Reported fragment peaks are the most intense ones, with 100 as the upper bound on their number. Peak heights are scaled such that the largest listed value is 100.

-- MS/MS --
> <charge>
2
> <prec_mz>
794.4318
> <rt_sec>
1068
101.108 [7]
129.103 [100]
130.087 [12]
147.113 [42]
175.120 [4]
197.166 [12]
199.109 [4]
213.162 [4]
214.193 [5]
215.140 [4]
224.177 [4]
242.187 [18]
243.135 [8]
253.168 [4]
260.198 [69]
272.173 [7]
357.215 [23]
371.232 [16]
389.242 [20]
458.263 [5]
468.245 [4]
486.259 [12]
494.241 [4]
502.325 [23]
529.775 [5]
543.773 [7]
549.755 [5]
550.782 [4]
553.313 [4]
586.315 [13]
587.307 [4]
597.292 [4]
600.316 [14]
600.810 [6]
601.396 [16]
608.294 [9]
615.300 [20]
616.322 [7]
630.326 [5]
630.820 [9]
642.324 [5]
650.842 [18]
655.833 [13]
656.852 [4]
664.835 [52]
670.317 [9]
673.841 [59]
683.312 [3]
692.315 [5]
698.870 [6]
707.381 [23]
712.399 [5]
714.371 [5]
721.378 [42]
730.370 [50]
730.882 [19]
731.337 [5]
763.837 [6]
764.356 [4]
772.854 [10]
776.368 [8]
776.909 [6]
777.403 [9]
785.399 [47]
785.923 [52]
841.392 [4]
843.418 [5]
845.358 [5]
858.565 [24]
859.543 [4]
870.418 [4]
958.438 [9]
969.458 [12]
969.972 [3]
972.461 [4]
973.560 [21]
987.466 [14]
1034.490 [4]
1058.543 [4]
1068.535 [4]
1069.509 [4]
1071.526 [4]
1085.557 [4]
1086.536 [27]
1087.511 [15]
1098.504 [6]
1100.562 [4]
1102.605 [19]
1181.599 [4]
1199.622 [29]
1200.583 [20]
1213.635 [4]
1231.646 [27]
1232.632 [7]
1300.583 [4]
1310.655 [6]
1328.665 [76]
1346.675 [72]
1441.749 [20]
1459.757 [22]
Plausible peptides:
1. KIDEEDKEVLEIK (prob. 50%)
2. KIDEEDKEVLELK (prob. 50%)
I/L variants: identical fragment masses.
Measured neutral mass: 1586.849 Da
Fragment matches, assuming the first:
101.108 → a1
129.103 → y1-H2O
130.087 → y1-NH3
147.113 → y1
213.162 → internal-VL
214.193 → a2
215.140 → internal-LE-CO
224.177 → b2-H2O
242.187 → b2
243.135 → internal-LE
260.198 → y2
357.215 → b3
371.232 → y3-H2O
389.242 → y3
458.263 → a4
468.245 → b4-H2O
486.259 → b4
494.241 → b8++
502.325 → y4
543.773 → b9++
587.307 → a5
597.292 → b5-H2O
600.316 → b10++
601.396 → y5
615.300 → b5
616.322 → y10++
655.833 → b11-H2O++
664.835 → b11++
673.841 → y11++
721.378 → b12++
785.923 → prec-NH3++
841.392 → b7-NH3
969.458 → b8-H2O
973.560 → y8
987.466 → b8
1058.543 → a9
1068.535 → b9-H2O
1069.509 → b9-NH3
1086.536 → b9
1102.605 → y9
1199.622 → b10
1213.635 → y10-H2O
1231.646 → y10
1310.655 → b11-H2O
1328.665 → b11
1346.675 → y11
1441.749 → b12
1459.757 → y12

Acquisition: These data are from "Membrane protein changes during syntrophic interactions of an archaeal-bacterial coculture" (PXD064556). Species in the dataset: Nitratidesulfovibrio vulgaris str. Hildenborough and Methanococcus maripaludis S2. Recorded for this sample: material: whole cells; medium: CCMA medium, anaerobic, 37 °C; time: stationary phase. Proteins were cut into peptides with trypsin. Acquisition details: instrument Orbitrap Exploris 480, fragmentation HCD.